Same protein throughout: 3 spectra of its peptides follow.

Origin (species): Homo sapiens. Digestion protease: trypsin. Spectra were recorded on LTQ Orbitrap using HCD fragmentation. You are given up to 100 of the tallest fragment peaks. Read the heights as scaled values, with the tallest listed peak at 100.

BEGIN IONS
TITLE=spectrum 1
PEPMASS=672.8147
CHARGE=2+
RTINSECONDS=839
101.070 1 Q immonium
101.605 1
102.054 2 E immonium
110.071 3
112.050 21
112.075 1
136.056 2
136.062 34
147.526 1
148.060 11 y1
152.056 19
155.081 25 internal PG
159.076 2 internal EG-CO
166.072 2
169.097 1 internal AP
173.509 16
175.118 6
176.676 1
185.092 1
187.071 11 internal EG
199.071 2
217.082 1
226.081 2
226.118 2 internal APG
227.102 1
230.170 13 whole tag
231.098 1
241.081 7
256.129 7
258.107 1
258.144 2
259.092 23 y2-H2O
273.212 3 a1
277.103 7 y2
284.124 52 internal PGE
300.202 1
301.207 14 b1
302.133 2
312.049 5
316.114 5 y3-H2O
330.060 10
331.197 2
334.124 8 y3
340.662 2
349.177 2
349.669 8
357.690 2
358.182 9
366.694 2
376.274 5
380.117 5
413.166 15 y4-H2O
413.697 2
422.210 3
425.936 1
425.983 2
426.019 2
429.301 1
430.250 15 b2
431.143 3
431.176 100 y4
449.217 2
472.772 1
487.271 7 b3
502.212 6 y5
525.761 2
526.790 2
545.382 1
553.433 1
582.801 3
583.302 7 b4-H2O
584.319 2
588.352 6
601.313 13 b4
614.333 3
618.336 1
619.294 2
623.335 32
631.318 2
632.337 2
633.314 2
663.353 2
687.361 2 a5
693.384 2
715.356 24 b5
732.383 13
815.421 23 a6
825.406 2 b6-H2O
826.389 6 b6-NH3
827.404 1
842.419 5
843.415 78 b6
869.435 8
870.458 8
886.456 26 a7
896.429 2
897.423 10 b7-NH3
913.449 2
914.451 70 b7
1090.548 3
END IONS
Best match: [TMT6plex]-AEGNNQAPGEE [very strong, 99%]

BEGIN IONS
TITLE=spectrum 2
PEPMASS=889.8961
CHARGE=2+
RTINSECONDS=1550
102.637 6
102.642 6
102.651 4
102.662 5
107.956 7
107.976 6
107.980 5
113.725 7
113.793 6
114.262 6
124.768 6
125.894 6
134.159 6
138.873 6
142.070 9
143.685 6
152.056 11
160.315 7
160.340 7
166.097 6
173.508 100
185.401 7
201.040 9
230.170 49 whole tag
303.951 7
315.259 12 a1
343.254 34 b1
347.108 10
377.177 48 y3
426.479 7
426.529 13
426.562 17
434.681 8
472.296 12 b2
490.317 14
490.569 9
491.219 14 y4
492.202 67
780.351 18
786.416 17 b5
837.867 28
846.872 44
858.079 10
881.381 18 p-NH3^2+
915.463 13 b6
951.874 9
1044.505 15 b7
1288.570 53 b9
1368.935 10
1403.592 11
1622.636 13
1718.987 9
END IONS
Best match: [TMT6plex]-LEGQEEEEDNRDS [very strong, 99%]

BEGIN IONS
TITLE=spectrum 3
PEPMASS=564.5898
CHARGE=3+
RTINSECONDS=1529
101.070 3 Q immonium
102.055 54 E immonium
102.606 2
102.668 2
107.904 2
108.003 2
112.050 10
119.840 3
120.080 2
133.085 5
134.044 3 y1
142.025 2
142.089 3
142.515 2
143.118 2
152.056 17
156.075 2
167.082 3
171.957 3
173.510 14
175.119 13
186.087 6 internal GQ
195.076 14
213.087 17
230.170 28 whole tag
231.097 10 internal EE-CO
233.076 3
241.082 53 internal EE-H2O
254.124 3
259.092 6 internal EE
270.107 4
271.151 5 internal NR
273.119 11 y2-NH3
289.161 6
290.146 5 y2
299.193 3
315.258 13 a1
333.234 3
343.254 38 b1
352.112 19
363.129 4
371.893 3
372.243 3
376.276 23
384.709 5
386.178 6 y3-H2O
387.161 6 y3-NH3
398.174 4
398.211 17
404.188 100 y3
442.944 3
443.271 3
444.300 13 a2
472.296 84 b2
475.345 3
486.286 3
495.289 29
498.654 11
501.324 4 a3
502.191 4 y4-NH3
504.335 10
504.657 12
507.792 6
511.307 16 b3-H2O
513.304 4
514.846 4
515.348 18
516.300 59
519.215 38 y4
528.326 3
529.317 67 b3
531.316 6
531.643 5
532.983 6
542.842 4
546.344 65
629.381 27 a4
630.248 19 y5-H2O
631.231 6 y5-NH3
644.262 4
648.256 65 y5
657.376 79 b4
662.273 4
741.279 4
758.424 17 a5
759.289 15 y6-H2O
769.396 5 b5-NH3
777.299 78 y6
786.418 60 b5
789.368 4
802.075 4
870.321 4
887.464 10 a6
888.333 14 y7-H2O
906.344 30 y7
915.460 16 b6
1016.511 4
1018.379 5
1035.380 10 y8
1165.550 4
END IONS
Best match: [TMT6plex]-LEGQEEEEDNRD [very strong, 99%]

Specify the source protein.
Chromogranin-A (CHGA, P10645).

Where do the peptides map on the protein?
AEGNNQAPGEE (163-173), LEGQEEEEDNRD (358-369), LEGQEEEEDNRDS (358-370).

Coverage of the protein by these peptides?
24 out of 457 residues (5%).